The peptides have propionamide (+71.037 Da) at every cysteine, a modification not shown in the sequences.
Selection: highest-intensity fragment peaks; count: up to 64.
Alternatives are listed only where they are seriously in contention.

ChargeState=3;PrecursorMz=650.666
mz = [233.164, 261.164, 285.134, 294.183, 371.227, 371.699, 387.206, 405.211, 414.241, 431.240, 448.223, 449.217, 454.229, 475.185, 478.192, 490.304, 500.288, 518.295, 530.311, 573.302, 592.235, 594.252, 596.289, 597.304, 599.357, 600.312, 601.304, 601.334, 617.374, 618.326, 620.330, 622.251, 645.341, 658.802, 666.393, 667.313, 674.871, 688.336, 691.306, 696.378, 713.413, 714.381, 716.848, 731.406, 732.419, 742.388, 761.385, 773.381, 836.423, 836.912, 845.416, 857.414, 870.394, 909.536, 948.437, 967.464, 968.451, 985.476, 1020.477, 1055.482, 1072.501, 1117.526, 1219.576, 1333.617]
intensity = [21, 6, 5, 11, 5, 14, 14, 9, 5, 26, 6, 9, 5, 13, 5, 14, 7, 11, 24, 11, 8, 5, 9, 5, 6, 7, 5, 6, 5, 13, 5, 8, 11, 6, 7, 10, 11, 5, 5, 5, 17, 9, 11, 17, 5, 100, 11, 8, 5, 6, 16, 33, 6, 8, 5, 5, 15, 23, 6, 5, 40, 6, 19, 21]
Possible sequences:
- FLGSIVNFSQDPDVHFK	0.99
Modifications: none
Chemical formula: C91H132N22O26
Calculated monoisotopic mass: 1948.9683 Da
Explained intensity: 74%
Backbone bonds with an ion: 13 of 16
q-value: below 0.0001
Source protein: Clathrin heavy chain 1 (CLTC, Q00610)
Termini: one end was not made by the enzyme
Stretches of unproven order: F1-L2, G3-S4, F16-K17
Annotation: [(742.388, "y6+"), (1072.501, "y9+"), (857.414, "y7+"), (431.240, "y3+"), (530.311, "y4+"), (985.476, "y8+"), (233.164, "a2+"), (1333.617, "y11+"), (1219.576, "y10+"), (731.406, "b7+"), (845.416, "y15++"), (968.451, "y8-NH3+"), (371.699, "y6++"), (387.206, "b4-H2O+"), (490.304, "a5+"), (645.341, "y5+"), (294.183, "y2+"), (716.848, "y12++"), (518.295, "b5+"), (667.313, "y11++"), (449.217, "int. PDVH"), (405.211, "b4+"), (714.381, "b7-NH3+"), (773.381, "y13++"), (500.288, "b5-H2O+"), (261.164, "b2+"), (448.223, "int. VNFS"), (599.357, "b6-H2O+"), (658.802, "y11-NH3++"), (836.912, "y15-NH3++"), (967.464, "y8-H2O+"), (371.227, "int. LGSI"), (285.134, "int. HF"), (1055.482, "y9-NH3+"), (478.192, "int. FSQD"), (617.374, "b6+"), (836.423, "y15-H2O++")]

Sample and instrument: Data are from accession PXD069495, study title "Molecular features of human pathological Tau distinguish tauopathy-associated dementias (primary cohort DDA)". Organism: Homo sapiens. Sample details: material: cerebral cortex; clinical group: chronic traumatic encephalopathy; extract: sarkosyl-insoluble fraction. The sample was digested using trypsin. Measurements were performed with timsTOF Pro as the instrument.